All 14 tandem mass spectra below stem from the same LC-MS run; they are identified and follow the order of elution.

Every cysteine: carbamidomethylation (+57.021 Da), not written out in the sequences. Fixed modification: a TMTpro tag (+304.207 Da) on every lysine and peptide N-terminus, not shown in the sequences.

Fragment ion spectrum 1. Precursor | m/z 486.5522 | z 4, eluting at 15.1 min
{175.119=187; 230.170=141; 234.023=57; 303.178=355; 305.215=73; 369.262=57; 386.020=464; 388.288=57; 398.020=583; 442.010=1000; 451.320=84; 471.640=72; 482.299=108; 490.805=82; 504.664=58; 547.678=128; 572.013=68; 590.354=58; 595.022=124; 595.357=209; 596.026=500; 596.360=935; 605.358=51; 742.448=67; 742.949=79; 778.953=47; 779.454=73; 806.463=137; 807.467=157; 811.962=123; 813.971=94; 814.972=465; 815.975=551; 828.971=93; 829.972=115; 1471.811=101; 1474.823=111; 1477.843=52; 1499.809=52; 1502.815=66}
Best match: KQDKVEQR
Confidence: good
Not ruled out: none in contention
Peak labels:
y1	175.119
y2	303.178
cleaved tag	305.215
b1 2+	369.262
b4 3+	471.640
y5 2+	482.299
b3 2+	490.805
b5 3+	504.664
b6 3+	547.678

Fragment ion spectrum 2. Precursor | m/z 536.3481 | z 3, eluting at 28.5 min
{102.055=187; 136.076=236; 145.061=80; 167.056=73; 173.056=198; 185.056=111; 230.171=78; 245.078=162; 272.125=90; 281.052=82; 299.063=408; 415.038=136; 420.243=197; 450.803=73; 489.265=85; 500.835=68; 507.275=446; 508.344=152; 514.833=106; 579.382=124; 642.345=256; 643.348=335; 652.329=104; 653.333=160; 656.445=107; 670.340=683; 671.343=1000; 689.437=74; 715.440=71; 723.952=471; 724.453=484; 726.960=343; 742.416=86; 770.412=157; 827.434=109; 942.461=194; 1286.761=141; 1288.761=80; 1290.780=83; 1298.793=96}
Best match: RLVVQQAGK
Confidence: good
Not ruled out: none in contention
Peak labels:
b5 2+	450.803
y2	508.344
b6 2+	514.833
y3	579.382
b3-NH3	656.445

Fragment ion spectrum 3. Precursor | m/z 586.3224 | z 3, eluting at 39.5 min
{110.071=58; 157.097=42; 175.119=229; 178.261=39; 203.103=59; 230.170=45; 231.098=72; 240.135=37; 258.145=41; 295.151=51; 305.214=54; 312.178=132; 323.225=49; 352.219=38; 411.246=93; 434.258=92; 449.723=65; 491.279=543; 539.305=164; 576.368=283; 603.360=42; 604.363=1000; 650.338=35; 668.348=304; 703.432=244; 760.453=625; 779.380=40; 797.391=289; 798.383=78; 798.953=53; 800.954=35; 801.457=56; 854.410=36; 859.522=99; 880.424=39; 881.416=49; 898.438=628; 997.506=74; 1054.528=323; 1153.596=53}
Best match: EGIVGVTEEQVHR
Confidence: firm
Not ruled out: none in contention
Peak labels:
H immonium	110.071
int(VG)	157.097
y1	175.119
int(TE-CO)	203.103
int(TE)	231.098
int(GVT-H2O)	240.135
int(GVT)	258.145
y2-NH3	295.151
cleaved tag	305.214
y2	312.178
y3	411.246
b1	434.258
y7 2+	449.723
b2	491.279
y4	539.305
a3	576.368
b3	604.363
y5-H2O	650.338
y5	668.348
b4	703.432
b5	760.453
y6-H2O	779.380
y6	797.391
b6	859.522
y7-H2O	880.424
y7-NH3	881.416
y7	898.438
y8	997.506
y9	1054.528
y10	1153.596

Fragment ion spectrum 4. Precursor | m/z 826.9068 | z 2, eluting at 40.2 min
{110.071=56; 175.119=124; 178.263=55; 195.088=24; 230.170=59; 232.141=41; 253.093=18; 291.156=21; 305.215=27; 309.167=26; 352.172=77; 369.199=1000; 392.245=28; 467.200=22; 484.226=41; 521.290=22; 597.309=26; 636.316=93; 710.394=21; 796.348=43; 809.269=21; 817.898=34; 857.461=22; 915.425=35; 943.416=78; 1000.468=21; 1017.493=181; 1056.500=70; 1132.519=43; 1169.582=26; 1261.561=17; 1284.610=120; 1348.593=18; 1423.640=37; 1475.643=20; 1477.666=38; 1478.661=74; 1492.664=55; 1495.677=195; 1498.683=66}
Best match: SEDCFILDHGR
Confidence: firm
Not ruled out: none in contention
Peak labels:
H immonium	110.071
y1	175.119
int(HG)	195.088
y2	232.141
int(DH)	253.093
cleaved tag	305.215
y3-NH3	352.172
y3	369.199
b1	392.245
y4-NH3	467.200
y4	484.226
b2	521.290
y5	597.309
b3	636.316
y6	710.394
b4	796.348
p-H2O 2+	817.898
y7	857.461
a5	915.425
b5	943.416
y8-NH3	1000.468
y8	1017.493
b6	1056.500
y9	1132.519
b7	1169.582
y10	1261.561
b8	1284.610

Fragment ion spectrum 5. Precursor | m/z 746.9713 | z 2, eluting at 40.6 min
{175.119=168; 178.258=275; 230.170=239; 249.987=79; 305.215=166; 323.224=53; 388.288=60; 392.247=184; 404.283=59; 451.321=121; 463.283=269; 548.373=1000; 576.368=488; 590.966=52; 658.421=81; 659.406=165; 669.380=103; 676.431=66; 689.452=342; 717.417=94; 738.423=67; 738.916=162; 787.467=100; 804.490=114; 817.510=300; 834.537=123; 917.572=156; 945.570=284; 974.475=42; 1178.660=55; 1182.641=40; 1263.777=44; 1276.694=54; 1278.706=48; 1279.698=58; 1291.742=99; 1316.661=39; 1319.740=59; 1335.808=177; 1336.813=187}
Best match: SALIQQPK
Confidence: firm
Not ruled out: none in contention
Peak labels:
cleaved tag	305.215
b1	392.247
y1	451.321
b2	463.283
y2	548.373
b3	576.368
y3-H2O	658.421
y3-NH3	659.406
y3	676.431
b4	689.452
y4-NH3	787.467
y4	804.490
b5	817.510
y5	917.572
b6	945.570

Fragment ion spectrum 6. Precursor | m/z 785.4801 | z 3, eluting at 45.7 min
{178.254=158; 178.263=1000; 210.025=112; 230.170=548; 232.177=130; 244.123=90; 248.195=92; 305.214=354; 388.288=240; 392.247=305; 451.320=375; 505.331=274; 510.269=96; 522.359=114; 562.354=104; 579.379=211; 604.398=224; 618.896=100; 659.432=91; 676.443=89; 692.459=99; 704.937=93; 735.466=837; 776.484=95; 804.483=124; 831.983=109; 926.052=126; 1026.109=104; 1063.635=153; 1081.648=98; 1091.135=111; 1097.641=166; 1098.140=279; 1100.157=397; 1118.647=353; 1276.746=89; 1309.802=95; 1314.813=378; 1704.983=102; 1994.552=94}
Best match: SIVAEKPSNQLQK
Confidence: firm
Not ruled out: none in contention
Peak labels:
cleaved tag	305.214
b1	392.247
y1	451.320
b2	505.331
y2-NH3	562.354
y2	579.379
b3	604.398
b6 2+	618.896
y3	692.459
a5	776.484
b5	804.483
b10 2+	831.983
y7	1118.647

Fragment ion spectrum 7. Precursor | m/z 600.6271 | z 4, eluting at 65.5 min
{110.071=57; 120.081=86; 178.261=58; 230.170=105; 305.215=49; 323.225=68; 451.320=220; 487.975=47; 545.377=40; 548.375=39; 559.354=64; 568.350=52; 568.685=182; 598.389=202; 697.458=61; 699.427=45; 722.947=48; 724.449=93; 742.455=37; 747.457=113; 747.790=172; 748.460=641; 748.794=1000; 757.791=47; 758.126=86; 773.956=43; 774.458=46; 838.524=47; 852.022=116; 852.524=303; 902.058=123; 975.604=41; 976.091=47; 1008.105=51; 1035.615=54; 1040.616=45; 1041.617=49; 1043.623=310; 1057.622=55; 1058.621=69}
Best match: KVLRPEELEVFK
Confidence: good
Not ruled out: none in contention
Peak labels:
F immonium	120.081
cleaved tag	305.215
y1	451.320
b9 3+	568.350
y2	598.389
y3	697.458
b9 2+	852.022

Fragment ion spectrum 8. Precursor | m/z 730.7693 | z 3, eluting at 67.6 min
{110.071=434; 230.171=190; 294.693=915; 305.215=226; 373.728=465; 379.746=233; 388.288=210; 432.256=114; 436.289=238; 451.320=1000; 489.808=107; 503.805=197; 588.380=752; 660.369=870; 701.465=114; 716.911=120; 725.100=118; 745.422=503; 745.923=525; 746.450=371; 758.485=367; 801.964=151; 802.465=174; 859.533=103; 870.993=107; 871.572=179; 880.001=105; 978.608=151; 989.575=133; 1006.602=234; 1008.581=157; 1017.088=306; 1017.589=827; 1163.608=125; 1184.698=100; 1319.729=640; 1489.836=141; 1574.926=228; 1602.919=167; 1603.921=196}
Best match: ARVDLFPTDIGLHK
Confidence: firm
Not ruled out: none in contention
Peak labels:
H immonium	110.071
y2 2+	294.693
cleaved tag	305.215
b4 2+	373.728
y4 2+	379.746
y5 2+	436.289
y1	451.320
b6 2+	503.805
y2	588.380
b9 2+	660.369
y3	701.465
b10 2+	716.911
p-NH3 3+	725.100
b11 2+	745.422
b11 2+ M+1	745.923
b4	746.450
y4	758.485
b12 2+	801.964
b12 2+ M+1	802.465
b5	859.533
y5	871.572
a6	978.608
b6-NH3	989.575
b6	1006.602
y8	1184.698
b9	1319.729
b11	1489.836
a12	1574.926
b12	1602.919
b12 M+1	1603.921

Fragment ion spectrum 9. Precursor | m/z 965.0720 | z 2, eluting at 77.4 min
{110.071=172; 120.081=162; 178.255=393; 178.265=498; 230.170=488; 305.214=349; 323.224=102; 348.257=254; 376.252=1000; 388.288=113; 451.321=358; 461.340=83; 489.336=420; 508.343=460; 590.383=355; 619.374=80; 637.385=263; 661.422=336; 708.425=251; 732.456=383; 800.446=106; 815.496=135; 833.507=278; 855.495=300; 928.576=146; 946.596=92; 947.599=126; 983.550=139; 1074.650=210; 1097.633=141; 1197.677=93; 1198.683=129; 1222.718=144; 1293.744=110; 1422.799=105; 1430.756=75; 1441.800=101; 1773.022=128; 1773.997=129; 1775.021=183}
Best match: AITAATLQFAEGK
Confidence: firm
Not ruled out: none in contention
Peak labels:
F immonium	120.081
cleaved tag	305.214
a1	348.257
b1	376.252
y1	451.321
a2	461.340
b2	489.336
y2	508.343
b3	590.383
y3-H2O	619.374
y3	637.385
b4	661.422
y4	708.425
b5	732.456
b6-H2O	815.496
b6	833.507
y5	855.495
b7-H2O	928.576
b7	946.596
y6	983.550
b8	1074.650
y8	1197.677
y8 M+1	1198.683
y11-H2O	1422.799

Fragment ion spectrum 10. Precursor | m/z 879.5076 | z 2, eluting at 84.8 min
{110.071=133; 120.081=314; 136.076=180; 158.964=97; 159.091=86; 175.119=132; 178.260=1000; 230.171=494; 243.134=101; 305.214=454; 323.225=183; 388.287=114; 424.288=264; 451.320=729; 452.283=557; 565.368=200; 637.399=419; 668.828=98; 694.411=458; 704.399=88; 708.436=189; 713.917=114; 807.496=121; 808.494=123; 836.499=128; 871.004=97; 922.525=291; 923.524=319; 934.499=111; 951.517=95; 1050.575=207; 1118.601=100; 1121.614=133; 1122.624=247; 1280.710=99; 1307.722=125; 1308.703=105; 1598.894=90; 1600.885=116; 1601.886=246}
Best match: FIEIDQAWK
Confidence: firm
Not ruled out: none in contention
Peak labels:
F immonium	120.081
W immonium	159.091
int(IE)	243.134
cleaved tag	305.214
a1	424.288
y1	451.320
b1	452.283
b2	565.368
y2	637.399
b3	694.411
y3	708.436
b4	807.496
b4 M+1	808.494
y4	836.499
p-NH3 2+	871.004
b5	922.525
b5 M+1	923.524
y5-NH3	934.499
y5	951.517
b6	1050.575
b7	1121.614

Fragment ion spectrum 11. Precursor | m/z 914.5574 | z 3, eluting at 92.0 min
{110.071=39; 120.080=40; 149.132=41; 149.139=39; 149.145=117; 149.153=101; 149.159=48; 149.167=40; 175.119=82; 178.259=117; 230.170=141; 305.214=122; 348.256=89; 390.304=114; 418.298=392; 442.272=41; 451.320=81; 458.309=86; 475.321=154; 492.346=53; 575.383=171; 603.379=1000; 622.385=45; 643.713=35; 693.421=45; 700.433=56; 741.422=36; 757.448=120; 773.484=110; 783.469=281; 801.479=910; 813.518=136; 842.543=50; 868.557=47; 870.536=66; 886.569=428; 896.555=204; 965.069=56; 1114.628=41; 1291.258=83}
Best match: KVTKEEWDIIEGLIR
Confidence: good
Not ruled out: none in contention
Peak labels:
y1	175.119
cleaved tag	305.214
y4	458.309
y6	700.433
y7	813.518
b8 2+	965.069
y9	1114.628

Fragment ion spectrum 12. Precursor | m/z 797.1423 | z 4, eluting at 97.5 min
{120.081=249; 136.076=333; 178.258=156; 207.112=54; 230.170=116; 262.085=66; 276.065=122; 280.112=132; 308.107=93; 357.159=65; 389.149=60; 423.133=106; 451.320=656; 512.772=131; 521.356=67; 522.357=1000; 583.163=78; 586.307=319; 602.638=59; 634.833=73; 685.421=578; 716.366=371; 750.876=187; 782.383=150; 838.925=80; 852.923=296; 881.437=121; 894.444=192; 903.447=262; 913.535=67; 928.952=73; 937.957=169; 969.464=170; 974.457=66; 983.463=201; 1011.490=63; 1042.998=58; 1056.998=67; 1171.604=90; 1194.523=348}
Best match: FTARDEFPYCLTCFCDLYAK
Confidence: firm
Not ruled out: none in contention
Peak labels:
F immonium	120.081
Y immonium	136.076
int(TC)	262.085
int(CD)	276.065
int(CF-CO)	280.112
int(CF)	308.107
int(CDL)	389.149
int(FCD)	423.133
y1	451.320
b6 2+	512.772
y2	522.357
int(CFCD)	583.163
b7 2+	586.307
b8 2+	634.833
y3	685.421
b9 2+	716.366
b11 2+	852.923
b12-H2O 2+	894.444
b12 2+	903.447
y5	913.535
b13-H2O 2+	974.457
b13 2+	983.463
b14 2+	1056.998
b7	1171.604
b16 2+	1194.523

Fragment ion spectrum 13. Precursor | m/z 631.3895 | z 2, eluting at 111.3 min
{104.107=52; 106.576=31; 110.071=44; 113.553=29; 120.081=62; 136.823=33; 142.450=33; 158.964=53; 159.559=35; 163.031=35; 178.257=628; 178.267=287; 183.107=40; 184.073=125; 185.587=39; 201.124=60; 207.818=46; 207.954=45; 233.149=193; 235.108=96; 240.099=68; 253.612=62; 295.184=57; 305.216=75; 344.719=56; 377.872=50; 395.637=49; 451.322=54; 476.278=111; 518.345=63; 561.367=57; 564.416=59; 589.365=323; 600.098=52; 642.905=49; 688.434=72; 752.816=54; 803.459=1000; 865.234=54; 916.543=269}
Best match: GNLVDLITL
Confidence: firm
Not ruled out: none in contention
Peak labels:
y2	233.149
cleaved tag	305.216
b2	476.278
a3	561.367
b3	589.365
b4	688.434
b5	803.459
b6	916.543

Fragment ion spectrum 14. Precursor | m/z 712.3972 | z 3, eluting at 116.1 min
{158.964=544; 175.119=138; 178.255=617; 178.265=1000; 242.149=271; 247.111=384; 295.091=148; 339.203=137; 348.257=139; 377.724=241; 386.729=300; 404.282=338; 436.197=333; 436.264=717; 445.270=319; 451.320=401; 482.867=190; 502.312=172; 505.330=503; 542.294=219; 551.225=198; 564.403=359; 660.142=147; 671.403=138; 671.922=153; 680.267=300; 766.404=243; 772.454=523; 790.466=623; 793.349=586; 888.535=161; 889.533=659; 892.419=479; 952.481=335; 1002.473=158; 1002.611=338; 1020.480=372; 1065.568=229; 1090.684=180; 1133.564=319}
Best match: VTPSTVLLQVLEDTCR
Confidence: firm
Not ruled out: none in contention
Peak labels:
y1	175.119
int(LQ)	242.149
b1	404.282
y3	436.197
b2	505.330
y4	551.225
b4-H2O	671.403
y5	680.267
b5-H2O	772.454
b5	790.466
y6	793.349
b6	889.533
y7	892.419
y8-H2O	1002.473
b7	1002.611
y8	1020.480
y9	1133.564

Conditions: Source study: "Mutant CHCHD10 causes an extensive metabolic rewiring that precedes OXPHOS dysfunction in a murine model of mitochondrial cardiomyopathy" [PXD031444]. Taxon: Mus musculus. Conditions of this sample: material: heart. Proteins were digested with trypsin. MS/MS on Orbitrap Fusion Lumos, fragmentation by HCD.